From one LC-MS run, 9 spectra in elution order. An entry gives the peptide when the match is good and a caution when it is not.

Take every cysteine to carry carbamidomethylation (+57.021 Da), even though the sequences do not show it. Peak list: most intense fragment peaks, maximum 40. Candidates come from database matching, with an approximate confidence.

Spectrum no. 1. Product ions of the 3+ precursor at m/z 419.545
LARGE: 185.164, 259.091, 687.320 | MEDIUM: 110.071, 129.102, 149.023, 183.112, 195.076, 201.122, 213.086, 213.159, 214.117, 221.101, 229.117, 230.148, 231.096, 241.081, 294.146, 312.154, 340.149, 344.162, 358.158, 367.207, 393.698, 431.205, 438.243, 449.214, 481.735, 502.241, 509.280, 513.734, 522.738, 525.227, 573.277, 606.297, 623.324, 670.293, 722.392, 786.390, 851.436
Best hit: LVEEVNAAHM(ox)K [99%]
Bond coverage: 7 of 10
Protein: P2X purinoceptor 1 (P2RX1, P51575)
Peak annotations:
110.07  immonium H
129.10  y(1)-H2O
185.16  a(2)
201.12  VE-CO internal
213.16  b(2)
214.12  VN internal
229.12  VE internal
230.15  y(2)-CH4SO
231.10  EE-CO internal
241.08  EE-H2O internal
259.09  EE internal
294.15  y(2)
340.15  VEE-H2O internal
344.16  y(6)²⁺
358.16  VEE internal
367.21  y(3)-CH4SO
393.70  y(7)²⁺
431.21  y(3)
438.24  y(4)-CH4SO
449.21  y(8)-H2O²⁺
502.24  y(4)
509.28  y(5)-CH4SO
513.73  y(9)-H2O²⁺
522.74  y(9)²⁺
573.28  y(5)
623.32  y(6)-CH4SO
670.29  y(6)-NH3
687.32  y(6)
722.39  y(7)-CH4SO
786.39  y(7)
851.44  y(8)-CH4SO

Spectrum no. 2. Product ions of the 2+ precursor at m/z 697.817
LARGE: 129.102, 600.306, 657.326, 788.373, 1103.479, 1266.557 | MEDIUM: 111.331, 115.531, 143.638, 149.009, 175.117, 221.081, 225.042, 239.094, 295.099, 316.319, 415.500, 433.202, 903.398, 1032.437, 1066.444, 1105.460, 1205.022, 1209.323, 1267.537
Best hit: KYAEDMGPGAAER [99%]
Bond coverage: 8 of 12
Protein: P2X purinoceptor 1 (P2RX1, P51575)
Peak annotations:
175.12  y(1)
600.31  y(6)
657.33  y(7)
788.37  y(8)
903.40  y(9)
1032.44  y(10)
1103.48  y(11)
1266.56  y(12)

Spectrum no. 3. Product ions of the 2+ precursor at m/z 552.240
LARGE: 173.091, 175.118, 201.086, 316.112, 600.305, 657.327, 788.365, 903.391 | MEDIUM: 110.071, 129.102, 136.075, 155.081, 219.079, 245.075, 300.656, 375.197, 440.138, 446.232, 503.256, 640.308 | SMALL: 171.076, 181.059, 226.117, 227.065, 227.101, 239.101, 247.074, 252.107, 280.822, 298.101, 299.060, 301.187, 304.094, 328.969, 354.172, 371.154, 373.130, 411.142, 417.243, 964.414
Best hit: AEDMGPGAAER [99%]
Bond coverage: 8 of 10
Protein: P2X purinoceptor 1 (P2RX1, P51575)
Peak annotations:
155.08  GP internal
173.09  a(2)
175.12  y(1)
201.09  b(2)
219.08  DM-CO internal
226.12  PGA internal
227.07  ED-H2O internal
245.08  ED internal
247.07  DM internal
298.10  b(3)-H2O
300.66  y(6)²⁺
304.09  DMG internal
316.11  b(3)
375.20  y(3)
446.23  y(4)
503.26  y(5)
600.31  y(6)
657.33  y(7)
788.37  y(8)
903.39  y(9)

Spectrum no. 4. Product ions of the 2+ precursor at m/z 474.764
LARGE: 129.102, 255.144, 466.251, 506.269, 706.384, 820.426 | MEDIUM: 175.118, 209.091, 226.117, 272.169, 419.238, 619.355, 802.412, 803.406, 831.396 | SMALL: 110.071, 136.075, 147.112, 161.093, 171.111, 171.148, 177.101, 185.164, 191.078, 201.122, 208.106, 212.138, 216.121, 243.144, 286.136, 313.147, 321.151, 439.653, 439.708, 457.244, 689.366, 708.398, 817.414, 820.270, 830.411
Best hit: KNSISFPR [99%]
Bond coverage: 7 of 7
Protein: P2X purinoceptor 1 (P2RX1, P51575)
Peak annotations:
175.12  y(1)
201.12  SI internal
226.12  b(2)-NH3
243.14  b(2)
255.14  y(2)-NH3
272.17  y(2)
313.15  b(3)-NH3
419.24  y(3)
466.25  prec-NH3²⁺
506.27  y(4)
619.36  y(5)
706.38  y(6)
802.41  y(7)-H2O
803.41  y(7)-NH3
820.43  y(7)

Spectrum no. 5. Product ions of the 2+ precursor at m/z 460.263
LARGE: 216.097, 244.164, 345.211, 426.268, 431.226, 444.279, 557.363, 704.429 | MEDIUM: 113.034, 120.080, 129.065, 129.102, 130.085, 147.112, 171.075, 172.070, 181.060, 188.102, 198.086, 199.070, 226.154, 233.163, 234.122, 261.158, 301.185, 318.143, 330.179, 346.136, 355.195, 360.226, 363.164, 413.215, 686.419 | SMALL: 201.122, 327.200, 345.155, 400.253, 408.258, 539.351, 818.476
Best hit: TNFIVTPK [99%]
Bond coverage: 7 of 7
Protein: P2X purinoceptor 1 (P2RX1, P51575)
Peak annotations:
120.08  immonium F
129.10  y(1)-H2O
130.09  y(1)-NH3
147.11  y(1)
188.10  a(2)
198.09  b(2)-H2O
199.07  b(2)-NH3
201.12  VT internal
216.10  b(2)
226.15  y(2)-H2O
233.16  FI-CO internal
244.16  y(2)
261.16  FI internal
327.20  y(3)-H2O
345.16  b(3)-H2O
345.21  y(3)
346.14  b(3)-NH3
360.23  FIV internal
363.16  b(3)
426.27  y(4)-H2O
444.28  y(4)
539.35  y(5)-H2O
557.36  y(5)
686.42  y(6)-H2O
704.43  y(6)
818.48  y(7)

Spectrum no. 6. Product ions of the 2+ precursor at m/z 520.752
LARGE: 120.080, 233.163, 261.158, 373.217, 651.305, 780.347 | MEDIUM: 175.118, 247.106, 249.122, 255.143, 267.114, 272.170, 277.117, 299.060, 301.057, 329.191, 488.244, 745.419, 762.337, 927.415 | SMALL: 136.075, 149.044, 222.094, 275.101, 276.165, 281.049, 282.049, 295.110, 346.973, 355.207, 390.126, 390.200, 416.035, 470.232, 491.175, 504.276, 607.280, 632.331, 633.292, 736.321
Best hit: LFEYDTPR [99%]
Bond coverage: 7 of 7
Peak annotations:
120.08  immonium F
136.08  immonium Y
175.12  y(1)
233.16  a(2)
249.12  FE-CO internal
255.14  y(2)-NH3
261.16  b(2)
272.17  y(2)
277.12  FE internal
355.21  y(3)-H2O
373.22  y(3)
390.20  b(3)
470.23  y(4)-H2O
488.24  y(4)
633.29  y(5)-H2O
651.31  y(5)
762.34  y(6)-H2O
780.35  y(6)
927.42  y(7)

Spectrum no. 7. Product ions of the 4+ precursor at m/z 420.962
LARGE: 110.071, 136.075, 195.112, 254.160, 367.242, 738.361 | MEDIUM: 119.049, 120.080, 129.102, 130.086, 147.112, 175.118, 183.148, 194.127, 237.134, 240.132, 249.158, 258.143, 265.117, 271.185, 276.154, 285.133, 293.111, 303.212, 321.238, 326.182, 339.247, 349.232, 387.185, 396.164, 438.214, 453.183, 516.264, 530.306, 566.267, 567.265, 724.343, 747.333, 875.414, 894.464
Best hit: RPIYEFHGLYEEK [99%]
Bond coverage: 7 of 12
Protein: P2X purinoceptor 1 (P2RX1, P51575)
Peak annotations:
110.07  immonium H
120.08  immonium F
129.10  y(1)-H2O
130.09  y(1)-NH3
136.08  immonium Y
147.11  y(1)
175.12  b(3)-H2O²⁺
237.13  b(2)-NH3
254.16  b(2)
258.14  y(2)-H2O
265.12  YE-CO internal
276.15  y(2)
285.13  FH internal
293.11  YE internal
339.25  a(3)
349.23  b(3)-H2O
367.24  b(3)
387.19  y(3)-H2O
438.21  y(7)²⁺
530.31  b(4)
567.27  y(9)-H2O²⁺
738.36  y(6)
875.41  y(7)

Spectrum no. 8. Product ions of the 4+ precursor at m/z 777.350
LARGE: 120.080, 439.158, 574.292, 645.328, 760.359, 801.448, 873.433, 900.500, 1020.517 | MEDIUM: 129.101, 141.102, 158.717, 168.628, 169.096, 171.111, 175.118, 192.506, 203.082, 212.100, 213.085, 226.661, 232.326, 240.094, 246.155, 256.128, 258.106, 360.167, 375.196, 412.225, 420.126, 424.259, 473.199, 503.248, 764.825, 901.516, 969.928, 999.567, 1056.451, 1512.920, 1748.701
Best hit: PASPAEEDKMPPYDEQTQ(deam)AFIDAAQEAR [40%]; PASPAEEDKMPPYDEQ(deam)TQAFIDAAQEAR [35%]; PASPAEEDKMPPYDEQTQAFIDAAQEAR picked at isotope +1 [15%]
Protein: Glucosidase 2 subunit beta (PRKCSH, P14314)
Peak annotations, assuming the first:
120.08  immonium F
141.10  a(2)
169.10  b(2)
175.12  y(1)
246.16  y(2)
256.13  b(3)
258.11  EQ internal
375.20  y(3)
473.20  PPYD internal
574.29  y(5)
645.33  y(6)
760.36  y(7)
764.83  b(14)²⁺
873.43  y(8)
1056.45  b(10)

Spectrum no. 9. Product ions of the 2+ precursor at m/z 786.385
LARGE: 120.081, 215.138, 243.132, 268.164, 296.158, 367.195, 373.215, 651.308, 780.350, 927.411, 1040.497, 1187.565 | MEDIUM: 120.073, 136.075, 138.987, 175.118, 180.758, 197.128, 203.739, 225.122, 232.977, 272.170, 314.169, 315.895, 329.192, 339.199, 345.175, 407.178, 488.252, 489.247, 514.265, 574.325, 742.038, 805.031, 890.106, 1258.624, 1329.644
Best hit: ELAAFLFEYDTPR [99%]
Bond coverage: 11 of 12
Protein: P2X purinoceptor 1 (P2RX1, P51575)
Peak annotations:
120.08  immonium F
136.08  immonium Y
175.12  y(1)
215.14  a(2)
225.12  b(2)-H2O
243.13  b(2)
272.17  y(2)
296.16  b(3)-H2O
314.17  b(3)
367.20  b(4)-H2O
373.22  y(3)
488.25  y(4)
514.27  b(5)-H2O
651.31  y(5)
780.35  y(6)
927.41  y(7)
1040.50  y(8)
1187.57  y(9)
1258.62  y(10)
1329.64  y(11)

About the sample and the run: The sample material stems from Homo sapiens. Frag. method: HCD.